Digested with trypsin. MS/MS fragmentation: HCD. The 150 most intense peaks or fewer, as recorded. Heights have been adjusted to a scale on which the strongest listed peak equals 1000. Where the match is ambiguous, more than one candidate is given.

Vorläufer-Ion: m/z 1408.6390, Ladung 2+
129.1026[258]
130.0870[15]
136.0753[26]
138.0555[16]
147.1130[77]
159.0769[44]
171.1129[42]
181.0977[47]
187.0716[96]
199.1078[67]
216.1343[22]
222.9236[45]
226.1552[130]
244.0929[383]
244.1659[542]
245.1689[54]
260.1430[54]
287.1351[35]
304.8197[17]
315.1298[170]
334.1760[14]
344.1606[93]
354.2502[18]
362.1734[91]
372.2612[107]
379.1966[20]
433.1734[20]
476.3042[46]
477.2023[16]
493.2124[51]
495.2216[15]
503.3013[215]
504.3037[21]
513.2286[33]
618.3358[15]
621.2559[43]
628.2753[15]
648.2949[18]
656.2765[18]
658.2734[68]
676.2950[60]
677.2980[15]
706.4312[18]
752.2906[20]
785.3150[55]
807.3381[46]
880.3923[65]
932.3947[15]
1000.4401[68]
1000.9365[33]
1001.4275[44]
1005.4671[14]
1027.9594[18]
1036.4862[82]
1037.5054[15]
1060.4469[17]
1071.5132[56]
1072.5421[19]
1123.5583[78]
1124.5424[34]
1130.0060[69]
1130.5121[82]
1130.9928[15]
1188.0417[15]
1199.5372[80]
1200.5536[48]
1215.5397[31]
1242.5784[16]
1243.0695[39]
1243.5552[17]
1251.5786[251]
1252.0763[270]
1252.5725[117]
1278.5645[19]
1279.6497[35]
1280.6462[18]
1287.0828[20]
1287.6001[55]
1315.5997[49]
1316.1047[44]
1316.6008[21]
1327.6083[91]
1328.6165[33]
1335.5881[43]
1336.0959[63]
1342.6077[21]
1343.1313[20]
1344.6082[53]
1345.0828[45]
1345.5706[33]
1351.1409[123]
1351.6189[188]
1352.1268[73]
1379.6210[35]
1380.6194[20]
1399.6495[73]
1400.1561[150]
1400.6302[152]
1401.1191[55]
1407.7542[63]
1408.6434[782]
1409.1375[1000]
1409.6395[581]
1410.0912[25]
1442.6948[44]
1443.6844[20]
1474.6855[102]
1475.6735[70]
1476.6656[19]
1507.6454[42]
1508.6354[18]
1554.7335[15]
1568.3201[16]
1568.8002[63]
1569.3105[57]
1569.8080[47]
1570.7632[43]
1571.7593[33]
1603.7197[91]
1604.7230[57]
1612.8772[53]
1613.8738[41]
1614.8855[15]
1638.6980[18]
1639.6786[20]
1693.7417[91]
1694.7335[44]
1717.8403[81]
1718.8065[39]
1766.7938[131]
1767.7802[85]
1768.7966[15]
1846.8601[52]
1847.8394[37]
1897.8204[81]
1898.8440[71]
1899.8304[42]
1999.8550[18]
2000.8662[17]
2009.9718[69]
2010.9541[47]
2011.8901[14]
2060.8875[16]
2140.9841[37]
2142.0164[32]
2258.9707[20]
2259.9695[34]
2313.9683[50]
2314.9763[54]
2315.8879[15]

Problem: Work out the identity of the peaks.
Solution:
147.1130 → y1
244.1659 → y2
372.2612 → y3
503.3013 → y4
618.3358 → y5
1123.5583 → y10
1279.6497 → y11
1442.6948 → y12
1570.7632 → y13
1717.8403 → y14
1846.8601 → y15
2009.9718 → y16
1005.4671 → y16^2
2140.9841 → y17
1251.5786 → y20^2
1315.5997 → y22^2
1351.1409 → y23^2
187.0716 → b2
244.0929 → b3
315.1298 → b4
513.2286 → b6
676.2950 → b7
807.3381 → b8
1693.7417 → b14
2313.9683 → b20
1287.0828 → b22^2
1335.5881 → b23^2
129.1026 → y1-H2O
130.0870 → y1-NH3
226.1552 → y2-H2O
354.2502 → y3-H2O
1242.5784 → y20-H2O^2
1243.0695 → y20-NH3^2
1342.6077 → y23-NH3^2
495.2216 → b6-H2O
658.2734 → b7-H2O
1278.5645 → b22-NH3^2
159.0769 → a2
287.1351 → a4
1399.6495 → precursor-H2O^2
1408.6434 → precursor^2
171.1129 → internal PT-CO
181.0977 → internal PT-H2O
199.1078 → internal PT
260.1430 → internal MK
344.1606 → internal PTY-H2O
362.1734 → internal PTY
493.2124 → internal PTYM
621.2559 → internal PSFSSD
656.2765 → internal PTYMY
785.3150 → internal PTYMYE
136.0753 → Y immonium
245.1689 → y2 isotope
504.3037 → y4 isotope
677.2980 → b7 isotope
1252.0763 → y20^2 isotope
1252.5725 → y20^2 2nd isotope
1280.6462 → y11 isotope
1316.1047 → y22^2 isotope
1316.6008 → y22^2 2nd isotope
1336.0959 → b23^2 isotope
1400.1561 → precursor-H2O^2 isotope
1409.1375 → precursor^2 isotope
1409.6395 → precursor^2 2nd isotope
1571.7593 → y13 isotope
1694.7335 → b14 isotope
2314.9763 → b20 isotope

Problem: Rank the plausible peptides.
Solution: DAGAPTYMYEFQYRPSFSSDMKPK (0.99)

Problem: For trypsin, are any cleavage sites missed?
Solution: Missed cleavages: none.

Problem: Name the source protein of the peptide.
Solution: Liver carboxylesterase 1 (CES1, P23141), residues 439 to 462.

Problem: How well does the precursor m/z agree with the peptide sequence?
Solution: The m/z should be 1408.6384 in theory, so the error is +0.4 ppm.